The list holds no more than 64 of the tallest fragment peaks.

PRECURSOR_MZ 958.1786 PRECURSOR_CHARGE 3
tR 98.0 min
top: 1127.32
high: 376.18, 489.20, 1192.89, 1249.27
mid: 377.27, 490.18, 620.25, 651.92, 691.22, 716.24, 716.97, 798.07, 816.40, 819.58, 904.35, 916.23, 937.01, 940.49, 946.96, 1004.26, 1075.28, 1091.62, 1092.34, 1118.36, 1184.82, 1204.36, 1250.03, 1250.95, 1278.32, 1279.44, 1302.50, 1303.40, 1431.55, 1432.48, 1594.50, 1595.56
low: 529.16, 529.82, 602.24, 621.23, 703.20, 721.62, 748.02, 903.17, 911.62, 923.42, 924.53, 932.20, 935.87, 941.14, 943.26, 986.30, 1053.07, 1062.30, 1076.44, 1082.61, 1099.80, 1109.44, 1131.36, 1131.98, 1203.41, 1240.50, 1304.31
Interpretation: (+229.16)-FVLNLSTAQVEYSEDQQAMLK(+229.16) - 0.99
PTMs: a TMT 6/10/11-plex tag on the N-terminus and a TMT 6/10/11-plex tag on K21 | Calculated monoisotopic mass: 2871.5094 Da | Mass error: +1.6 ppm | Matched intensity: 66% | Species: Mus musculus | Residues the ladder does not order: F1-N4, S6-A8, S13-E14, D15-Q17
Marked peaks: y1 (376.18); y1 13C (377.27); y2 (489.20); y2 13C (490.18); y3 (620.25); y3 13C (621.23); b10^2 (651.92); y4 (691.22); b4 (703.20); b11^2 (716.24); b12^2 (798.07); b5 (816.40); y7 (1062.30); b8 (1075.28); b8 13C (1076.44); b17^2 (1091.62); b18-18^2 or b18-17^2 (1118.36); b18^2 (1127.32); b19^2 (1192.89); b9 (1203.41); b20^2 (1249.27); b10 (1302.50); b10 13C (1303.40); b11 (1431.55); b11 13C (1432.48)

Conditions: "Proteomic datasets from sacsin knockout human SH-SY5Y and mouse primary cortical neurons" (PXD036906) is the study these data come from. The sample material stems from Mus musculus. Proteins were cut into peptides with trypsin. The method of fragmentation was CID. Low-resolution MS/MS; allow 0.5 m/z on fragment masses.